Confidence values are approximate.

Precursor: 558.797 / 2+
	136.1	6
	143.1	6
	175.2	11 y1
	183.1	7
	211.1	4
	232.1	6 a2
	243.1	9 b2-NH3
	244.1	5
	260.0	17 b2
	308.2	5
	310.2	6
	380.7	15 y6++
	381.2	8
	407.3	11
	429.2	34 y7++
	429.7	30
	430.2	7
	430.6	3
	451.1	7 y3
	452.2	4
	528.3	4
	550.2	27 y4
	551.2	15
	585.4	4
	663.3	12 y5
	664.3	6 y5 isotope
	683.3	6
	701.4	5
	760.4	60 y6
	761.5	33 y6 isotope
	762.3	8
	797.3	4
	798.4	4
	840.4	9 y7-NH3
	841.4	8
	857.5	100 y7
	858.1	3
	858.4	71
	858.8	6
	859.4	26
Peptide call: VC[Carbamidomethyl]PPIVFER [0.99]
Modifications: carbamidomethylation on C2
Elemental formula: C51H81N13O13S
Explained intensity: 57%
Bond coverage: 6 of 8
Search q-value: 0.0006
Protein: Phospholipid/glycerol acyltransferase (Tery_2931, Q110H9)
Position in protein: 237-245
Neutral mass: 1115.579 Da

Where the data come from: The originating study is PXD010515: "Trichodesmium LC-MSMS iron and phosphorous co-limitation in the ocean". The sample was prepared from Trichodesmium erythraeum IMS101. Digestion: trypsin. Instrument | Orbitrap Fusion. MS2 resolution: low (0.5 m/z tolerance).